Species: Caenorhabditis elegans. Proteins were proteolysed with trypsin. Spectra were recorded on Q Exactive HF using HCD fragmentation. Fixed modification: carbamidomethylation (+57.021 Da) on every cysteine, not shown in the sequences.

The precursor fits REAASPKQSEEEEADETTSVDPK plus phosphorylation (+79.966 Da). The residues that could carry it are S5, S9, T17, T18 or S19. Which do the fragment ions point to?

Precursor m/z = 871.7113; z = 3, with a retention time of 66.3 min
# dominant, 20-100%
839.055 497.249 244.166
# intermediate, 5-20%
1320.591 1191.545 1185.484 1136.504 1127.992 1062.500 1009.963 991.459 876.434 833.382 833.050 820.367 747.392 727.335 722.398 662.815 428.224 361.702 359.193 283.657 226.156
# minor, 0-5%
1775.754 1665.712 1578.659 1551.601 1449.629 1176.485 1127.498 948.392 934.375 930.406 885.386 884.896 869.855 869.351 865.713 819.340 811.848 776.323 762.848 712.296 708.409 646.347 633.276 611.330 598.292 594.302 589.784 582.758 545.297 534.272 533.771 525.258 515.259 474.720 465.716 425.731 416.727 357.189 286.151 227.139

For b(8) 2+ at 474.720, y(18) 2+ at 1009.963 and y(15) at 1665.712, S5 gives a match and placement on S9 gives none. S5 fits y(8) at 876.434, y(9) at 991.459 and y(10) at 1062.500; the alternative, T17, fails to. Take y(8) at 876.434, y(9) at 991.459 and y(10) at 1062.500: this evidence fits S5 and not T18. The modification lies on S5, hence REAAS(+79.97)PKQSEEEEADETTSVDPK.

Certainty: 0.99
Peak assignments: 244.17 is y(2) | 359.19 is y(3) | 545.30 is y(5) | 646.35 is y(6) | 747.39 is y(7) | 876.43 is y(8) | 991.46 is y(9) | 1062.50 is y(10) | 1191.55 is y(11) | 1320.59 is y(12) | 1449.63 is y(13) | 1578.66 is y(14) | 1665.71 is y(15) | 1009.96 is y(18) 2+ | 286.15 is b(2) | 357.19 is b(3) | 428.22 is b(4) | 820.37 is b(7) | 474.72 is b(8) 2+ | 582.76 is b(10) 2+ | 776.32 is b(13) 2+ | 811.85 is b(14) 2+ | 869.35 is b(15) 2+ | 1127.99 is b(20) 2+ | 1185.48 is b(21) 2+ | 226.16 is y(2)-H2O | 227.14 is y(2)-NH3 | 1775.75 is y(16)-H2O | 497.25 is b(5)-H3PO4 | 594.30 is b(6)-H3PO4 | 722.40 is b(7)-H3PO4 | 361.70 is b(7)-H3PO4 2+ | 425.73 is b(8)-H3PO4 2+ | 465.72 is b(8)-H2O 2+ | 533.77 is b(10)-H3PO4 2+ | 598.29 is b(11)-H3PO4 2+ | 662.82 is b(12)-H3PO4 2+ | 727.34 is b(13)-H3PO4 2+ | 762.85 is b(14)-H3PO4 2+ | 884.90 is b(16)-H3PO4 2+ | 1136.50 is b(21)-H3PO4 2+ | 1176.49 is b(21)-H2O 2+ | 839.06 is precursor-H3PO4 3+ | 865.71 is precursor-H2O 3+ | 534.27 is b(10)-H3PO4 2+ M+1 | 869.86 is b(15) 2+ M+1